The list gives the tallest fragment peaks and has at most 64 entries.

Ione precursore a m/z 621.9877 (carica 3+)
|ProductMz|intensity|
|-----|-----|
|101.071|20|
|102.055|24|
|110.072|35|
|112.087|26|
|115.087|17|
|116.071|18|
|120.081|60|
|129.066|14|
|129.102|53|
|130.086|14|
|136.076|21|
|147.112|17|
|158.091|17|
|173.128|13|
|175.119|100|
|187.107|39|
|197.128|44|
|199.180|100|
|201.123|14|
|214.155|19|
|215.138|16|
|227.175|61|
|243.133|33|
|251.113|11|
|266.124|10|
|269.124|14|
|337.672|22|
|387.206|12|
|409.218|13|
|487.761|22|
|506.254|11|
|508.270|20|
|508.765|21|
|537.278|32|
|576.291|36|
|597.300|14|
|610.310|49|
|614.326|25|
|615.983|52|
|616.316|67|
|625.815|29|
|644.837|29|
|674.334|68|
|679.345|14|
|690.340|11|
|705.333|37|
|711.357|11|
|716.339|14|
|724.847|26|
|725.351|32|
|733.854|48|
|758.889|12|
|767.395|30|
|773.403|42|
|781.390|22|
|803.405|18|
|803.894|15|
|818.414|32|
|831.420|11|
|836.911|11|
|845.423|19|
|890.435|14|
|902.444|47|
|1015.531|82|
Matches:
  QLRSEFERLEC(+57.02)LQR (99%)
Monoisotopic mass: 1862.9421 Da
Precursor error: -0.5 ppm
Share of listed intensity explained: 45%
Bond coverage: 10 of 13
Taxon: Homo sapiens
Fragment assignments: y1 175.119; parent-NH3³⁺ 616.316; imm F 120.081; parent-H2O³⁺ 615.983; y11²⁺ 733.854; y5 705.333; y4 576.291; internal LE 243.133; y6 818.414; y11-NH3²⁺ 725.351; y9²⁺ 625.815; b10²⁺ 644.837; b11²⁺ 724.847; imm R-NH3 112.087; b5 614.326; imm E 102.055; b12²⁺ 781.390; y7²⁺ 487.761; a1 101.071; a2 214.155; b13²⁺ 845.423; y1-NH3 158.091; internal LE-CO 215.138; b11-NH3²⁺ 716.339; b7 890.435; b5-NH3 597.300; y10²⁺ 690.340; b13-NH3²⁺ 836.911

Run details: Organism: Homo sapiens. The protease used was trypsin. Acquired with HCD fragmentation.